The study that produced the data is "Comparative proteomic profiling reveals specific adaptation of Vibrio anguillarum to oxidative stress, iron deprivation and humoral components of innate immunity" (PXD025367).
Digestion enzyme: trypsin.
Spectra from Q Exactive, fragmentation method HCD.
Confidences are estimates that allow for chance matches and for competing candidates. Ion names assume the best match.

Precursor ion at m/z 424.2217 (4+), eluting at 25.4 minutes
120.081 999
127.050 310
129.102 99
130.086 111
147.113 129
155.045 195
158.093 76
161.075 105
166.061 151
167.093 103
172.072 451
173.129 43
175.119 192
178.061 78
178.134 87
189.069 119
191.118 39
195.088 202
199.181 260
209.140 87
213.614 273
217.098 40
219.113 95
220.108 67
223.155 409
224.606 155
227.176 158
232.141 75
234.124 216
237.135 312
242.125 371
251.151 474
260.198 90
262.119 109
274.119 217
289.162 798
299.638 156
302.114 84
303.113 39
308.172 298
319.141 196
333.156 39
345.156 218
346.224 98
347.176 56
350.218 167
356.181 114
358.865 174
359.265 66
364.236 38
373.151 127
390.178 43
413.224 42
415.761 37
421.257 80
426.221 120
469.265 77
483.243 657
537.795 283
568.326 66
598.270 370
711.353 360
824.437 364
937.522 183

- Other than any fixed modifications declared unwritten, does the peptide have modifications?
  Negative.

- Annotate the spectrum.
  175.119 -> y1 +R, 232.141 -> y2 +G, 289.162 -> y3 +G, 426.221 -> y4 +H, 213.614 -> y4(2+), 483.243 -> y5 +G, 242.125 -> y5(2+), 598.270 -> y6 +D, 299.638 -> y6(2+), 711.353 -> y7 +L, 356.181 -> y7(2+), 824.437 -> y8 +L, 937.522 -> y9 +L, 469.265 -> y9(2+), 537.795 -> y10(2+) +H, 358.865 -> y10(3+), 189.069 -> b2 +MG, 303.113 -> b3 +N, 158.093 -> y1-NH3, 347.176 -> y7-H2O(2+), 161.075 -> a2, 167.093 -> internal GH-CO, 172.072 -> internal GN, 191.118 -> internal FA-CO, 195.088 -> internal GH, 199.181 -> internal LL-CO, 209.140 -> internal VH-CO, 219.113 -> internal FA, 223.155 -> internal HL-CO, 227.176 -> internal LL, 234.124 -> internal NF-CO, 237.135 -> internal VH, 251.151 -> internal HL, 262.119 -> internal NF, 308.172 -> internal AVH, 319.141 -> internal GNF, 333.156 -> internal NFA, 350.218 -> internal VHL, 364.236 -> internal HLL, 390.178 -> internal GNFA, 421.257 -> internal AVHL, 120.081 -> imm(F)

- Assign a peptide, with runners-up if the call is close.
  MGNFAVHLLLDGHGGR - very high

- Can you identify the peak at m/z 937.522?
  m/z 937.522 is labelled y9, which refers to the last 9 residues (LLLDGHGGR), charge 1+.

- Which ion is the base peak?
  m/z 120.081 represents imm(F), namely the immonium ion of phenylalanine.

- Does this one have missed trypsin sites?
  Missed sites: 0.

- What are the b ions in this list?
  b2 and b3.